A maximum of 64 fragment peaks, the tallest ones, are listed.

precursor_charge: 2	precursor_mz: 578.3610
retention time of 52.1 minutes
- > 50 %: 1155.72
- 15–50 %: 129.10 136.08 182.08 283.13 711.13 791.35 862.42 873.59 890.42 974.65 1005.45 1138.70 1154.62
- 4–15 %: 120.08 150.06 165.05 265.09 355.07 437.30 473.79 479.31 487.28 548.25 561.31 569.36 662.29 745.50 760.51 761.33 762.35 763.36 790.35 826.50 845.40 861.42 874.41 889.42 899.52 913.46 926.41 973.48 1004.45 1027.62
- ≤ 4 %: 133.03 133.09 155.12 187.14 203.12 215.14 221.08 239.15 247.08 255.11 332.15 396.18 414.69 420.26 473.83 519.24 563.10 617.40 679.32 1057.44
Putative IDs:
#1 KKYKVLLTY, probability 0.99
Precursor error: +1.0 ppm
Intensity explained: 38%
Cleavages seen: 6 of 8
From protein: Guanylyl cyclase C (GUCY2C, P25092)
Position in protein: 389-397
Protein's organism: Homo sapiens
Observed mass: 1154.707 Da
Fragment matches: 136.08 -> Imm-Y, 182.08 -> y1, 283.13 -> y2, 420.26 -> b3, 437.30 -> b7 2+, 479.31 -> b8-NH3 2+, 569.36 -> precursor-H2O 2+, 760.51 -> b6, 873.59 -> b7, 899.52 -> y7, 974.65 -> b8, 1027.62 -> y8, 1155.72 -> precursor
Further peaks fit a co-eluting peptide: DRFENQVDM (2+, m/z 577.25): 150.06 -> y1, 265.09 -> y2, 548.25 -> b4, 662.29 -> b5, 790.35 -> b6, 889.42 -> b7, 1004.45 -> b8

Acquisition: Organism(s): Homo sapiens. Prep note: protease digestion skipped. Instrument = Orbitrap Ascend.